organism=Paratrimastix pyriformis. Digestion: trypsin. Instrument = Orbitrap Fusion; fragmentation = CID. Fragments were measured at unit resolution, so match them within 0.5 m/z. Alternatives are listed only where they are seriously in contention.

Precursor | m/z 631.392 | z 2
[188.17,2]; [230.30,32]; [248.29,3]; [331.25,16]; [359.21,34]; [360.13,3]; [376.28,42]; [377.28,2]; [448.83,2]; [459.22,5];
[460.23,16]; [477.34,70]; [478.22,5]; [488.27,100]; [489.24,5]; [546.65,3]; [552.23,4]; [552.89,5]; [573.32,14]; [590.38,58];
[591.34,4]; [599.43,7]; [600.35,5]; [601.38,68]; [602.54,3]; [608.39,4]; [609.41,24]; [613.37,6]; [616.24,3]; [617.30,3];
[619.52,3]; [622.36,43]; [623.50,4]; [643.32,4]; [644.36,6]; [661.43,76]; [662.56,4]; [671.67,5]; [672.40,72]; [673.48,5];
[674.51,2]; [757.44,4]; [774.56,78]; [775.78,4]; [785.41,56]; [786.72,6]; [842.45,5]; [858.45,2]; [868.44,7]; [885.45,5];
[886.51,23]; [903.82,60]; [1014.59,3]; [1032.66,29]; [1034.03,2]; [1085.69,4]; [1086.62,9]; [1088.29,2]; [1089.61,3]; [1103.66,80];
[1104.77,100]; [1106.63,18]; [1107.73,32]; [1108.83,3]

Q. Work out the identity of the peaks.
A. 376.28 y1, 477.34 y2, 590.38 y3, 661.43 y4, 774.56 y5, 359.21 b1, 488.27 b2, 601.38 b3, 672.40 b4, 785.41 b5, 886.51 b6, 868.44 b6-H2O, 331.25 a1, 460.23 a2, 573.32 a3, 622.36 parent-H2O++, 360.13 b1 isotope, 377.28 y1 isotope, 478.22 y2 isotope, 489.24 b2 isotope, 591.34 y3 isotope, 602.54 b3 isotope, 662.56 y4 isotope, 673.48 b4 isotope

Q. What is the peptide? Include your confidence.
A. [TMT6plex]-EELALTK[TMT6plex]
Assignment confidence: 0.99

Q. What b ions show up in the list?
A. b1, b2, b3, b4, b5 and b6.

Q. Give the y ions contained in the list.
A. y1, y2, y3, y4 and y5.